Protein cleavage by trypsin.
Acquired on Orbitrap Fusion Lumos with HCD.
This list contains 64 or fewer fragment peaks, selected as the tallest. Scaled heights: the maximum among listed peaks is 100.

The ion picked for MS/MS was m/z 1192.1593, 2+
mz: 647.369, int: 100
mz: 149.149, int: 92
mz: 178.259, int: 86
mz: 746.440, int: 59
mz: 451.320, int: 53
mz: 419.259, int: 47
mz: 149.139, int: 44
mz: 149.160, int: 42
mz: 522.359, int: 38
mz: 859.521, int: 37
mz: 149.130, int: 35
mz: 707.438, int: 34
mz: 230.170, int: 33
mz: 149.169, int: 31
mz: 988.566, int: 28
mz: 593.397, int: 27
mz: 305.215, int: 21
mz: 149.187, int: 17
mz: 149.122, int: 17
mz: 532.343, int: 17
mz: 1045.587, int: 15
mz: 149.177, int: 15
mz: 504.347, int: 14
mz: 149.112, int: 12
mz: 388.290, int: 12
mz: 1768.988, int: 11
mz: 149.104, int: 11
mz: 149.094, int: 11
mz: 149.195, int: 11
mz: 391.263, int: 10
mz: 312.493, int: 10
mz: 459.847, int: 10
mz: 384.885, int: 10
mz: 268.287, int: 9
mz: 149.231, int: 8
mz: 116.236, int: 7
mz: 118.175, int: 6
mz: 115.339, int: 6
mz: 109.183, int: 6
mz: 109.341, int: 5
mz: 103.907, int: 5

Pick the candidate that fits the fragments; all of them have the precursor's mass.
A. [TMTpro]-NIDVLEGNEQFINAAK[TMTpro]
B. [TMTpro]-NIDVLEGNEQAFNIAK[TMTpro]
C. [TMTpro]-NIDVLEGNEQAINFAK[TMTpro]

[TMTpro]-NIDVLEGNEQFINAAK[TMTpro] (A). Tally of matched b and y ions: 11 for A, 9 for B and 9 for C.

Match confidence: near certain, 99%
Fragment assignments: cleaved tag at 305.215, a1 at 391.263, b1 at 419.259, y1 at 451.320, a2 at 504.347, y2 at 522.359, b2 at 532.343, y3 at 593.397, b3 at 647.369, y4 at 707.438, b4 at 746.440, b5 at 859.521, b6 at 988.566, b7 at 1045.587